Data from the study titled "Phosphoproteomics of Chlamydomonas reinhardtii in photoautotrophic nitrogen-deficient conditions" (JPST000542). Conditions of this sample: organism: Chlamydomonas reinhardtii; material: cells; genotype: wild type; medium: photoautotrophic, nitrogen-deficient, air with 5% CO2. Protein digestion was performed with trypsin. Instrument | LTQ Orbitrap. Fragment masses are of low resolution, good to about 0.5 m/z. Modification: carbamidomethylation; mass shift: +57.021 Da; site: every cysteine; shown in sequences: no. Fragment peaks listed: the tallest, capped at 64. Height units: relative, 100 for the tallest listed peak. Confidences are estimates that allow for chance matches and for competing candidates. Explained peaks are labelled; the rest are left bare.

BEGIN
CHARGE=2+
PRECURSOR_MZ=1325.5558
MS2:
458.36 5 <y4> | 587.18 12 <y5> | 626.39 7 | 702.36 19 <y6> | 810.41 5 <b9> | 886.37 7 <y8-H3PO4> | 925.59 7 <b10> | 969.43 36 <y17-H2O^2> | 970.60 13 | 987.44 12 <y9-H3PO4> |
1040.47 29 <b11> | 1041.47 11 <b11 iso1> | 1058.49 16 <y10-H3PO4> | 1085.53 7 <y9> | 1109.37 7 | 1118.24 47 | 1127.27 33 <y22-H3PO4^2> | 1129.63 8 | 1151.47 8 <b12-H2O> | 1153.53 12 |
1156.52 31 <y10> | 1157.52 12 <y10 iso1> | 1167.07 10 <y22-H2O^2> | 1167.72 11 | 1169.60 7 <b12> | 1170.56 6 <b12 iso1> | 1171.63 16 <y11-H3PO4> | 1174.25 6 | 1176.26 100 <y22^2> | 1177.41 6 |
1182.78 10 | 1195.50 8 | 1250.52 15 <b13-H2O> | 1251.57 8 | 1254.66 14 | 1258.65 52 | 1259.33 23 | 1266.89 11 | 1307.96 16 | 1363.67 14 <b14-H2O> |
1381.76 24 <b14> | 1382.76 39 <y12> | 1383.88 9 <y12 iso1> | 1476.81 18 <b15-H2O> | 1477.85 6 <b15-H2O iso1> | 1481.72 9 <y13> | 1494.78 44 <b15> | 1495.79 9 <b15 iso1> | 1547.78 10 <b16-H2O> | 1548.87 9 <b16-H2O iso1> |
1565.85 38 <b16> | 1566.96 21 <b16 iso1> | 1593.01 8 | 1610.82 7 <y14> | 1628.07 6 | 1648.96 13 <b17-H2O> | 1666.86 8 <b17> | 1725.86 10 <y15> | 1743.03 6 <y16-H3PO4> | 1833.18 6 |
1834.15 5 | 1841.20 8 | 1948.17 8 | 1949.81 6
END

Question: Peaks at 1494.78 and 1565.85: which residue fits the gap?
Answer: Gap: 71.07 | Match: alanine (A) | Residue mass: 71.04

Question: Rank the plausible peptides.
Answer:
1) LGEPGSGPDDDEVLLATS[Phospho]DDEEPGR, probable

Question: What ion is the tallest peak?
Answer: You are looking at y22^2 at m/z 1176.26, which corresponds to the last 22 residues (PGSGPDDDEVLLATSDDEEPGR), charge 2+.

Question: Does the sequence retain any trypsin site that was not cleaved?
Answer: None present.